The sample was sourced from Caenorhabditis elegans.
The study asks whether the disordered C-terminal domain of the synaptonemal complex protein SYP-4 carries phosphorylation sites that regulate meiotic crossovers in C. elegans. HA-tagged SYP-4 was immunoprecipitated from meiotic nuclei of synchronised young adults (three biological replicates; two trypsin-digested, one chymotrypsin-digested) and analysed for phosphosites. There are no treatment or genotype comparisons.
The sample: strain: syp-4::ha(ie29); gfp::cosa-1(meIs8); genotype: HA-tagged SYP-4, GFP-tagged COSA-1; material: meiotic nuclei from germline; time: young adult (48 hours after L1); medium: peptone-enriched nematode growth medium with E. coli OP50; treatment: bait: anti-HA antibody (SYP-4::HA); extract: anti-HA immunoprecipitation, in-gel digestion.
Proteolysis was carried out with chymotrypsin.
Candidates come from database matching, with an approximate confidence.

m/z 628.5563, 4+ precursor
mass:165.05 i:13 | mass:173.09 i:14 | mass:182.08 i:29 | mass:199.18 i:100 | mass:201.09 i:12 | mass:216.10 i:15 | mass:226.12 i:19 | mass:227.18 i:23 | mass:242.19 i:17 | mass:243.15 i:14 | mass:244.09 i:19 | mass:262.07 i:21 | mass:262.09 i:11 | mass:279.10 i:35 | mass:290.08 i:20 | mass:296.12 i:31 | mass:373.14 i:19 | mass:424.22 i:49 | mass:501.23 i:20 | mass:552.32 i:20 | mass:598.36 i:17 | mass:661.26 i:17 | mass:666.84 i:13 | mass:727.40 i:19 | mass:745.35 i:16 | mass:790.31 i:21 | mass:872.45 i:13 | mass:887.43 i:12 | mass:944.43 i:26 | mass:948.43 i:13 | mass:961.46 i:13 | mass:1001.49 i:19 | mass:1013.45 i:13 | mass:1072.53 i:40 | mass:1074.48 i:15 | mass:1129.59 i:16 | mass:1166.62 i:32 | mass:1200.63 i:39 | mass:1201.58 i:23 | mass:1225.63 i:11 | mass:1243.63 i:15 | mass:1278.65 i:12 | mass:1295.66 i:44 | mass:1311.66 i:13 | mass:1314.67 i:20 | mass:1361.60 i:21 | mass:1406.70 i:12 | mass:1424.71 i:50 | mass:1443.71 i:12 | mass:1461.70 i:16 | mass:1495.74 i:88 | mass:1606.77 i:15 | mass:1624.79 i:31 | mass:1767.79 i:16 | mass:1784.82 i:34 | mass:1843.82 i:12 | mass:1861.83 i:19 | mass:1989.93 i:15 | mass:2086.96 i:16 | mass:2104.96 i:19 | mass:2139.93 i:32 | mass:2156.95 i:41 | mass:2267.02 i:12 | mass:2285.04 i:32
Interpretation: LLKNEEC(cam)EAEEERLSEKKNY
How sure: 0.99
Mods: carbamidomethylation on C7
Error: +0.1 ppm
Observed mass: 2510.196 Da
Residues whose order the peaks leave open: N4-E5, E12-E16
Fragment annotation: a2+ at 199.18; y12+ at 1495.74; y11+ at 1424.71; y3+ at 424.22; y10+ at 1295.66; y17+ at 2156.95; y2-NH3+ at 279.10; y14+ at 1784.82; y9+ at 1166.62; y18+ at 2285.04; y17-NH3+ at 2139.93; y13+ at 1624.79; y2+ at 296.12; y1+ at 182.08; b2+ at 227.18; int EC(cam) at 290.08; int KNEE at 501.23; y4+ at 552.32; int NEE at 373.14; b6+ at 727.40; int NE at 244.09; b5+ at 598.36; int LK at 242.19; y14-NH3+ at 1767.79; int NE-CO at 216.10; y13-H2O+ at 1606.77; int KN at 243.15; int EA-CO at 173.09; y15-H2O++ at 948.43; y16-NH3++ at 1013.45; b7+ at 887.43; y10-NH3+ at 1278.65; y18-H2O+ at 2267.02; y11-H2O+ at 1406.70; int EA at 201.09; int EC(cam)-CO at 262.09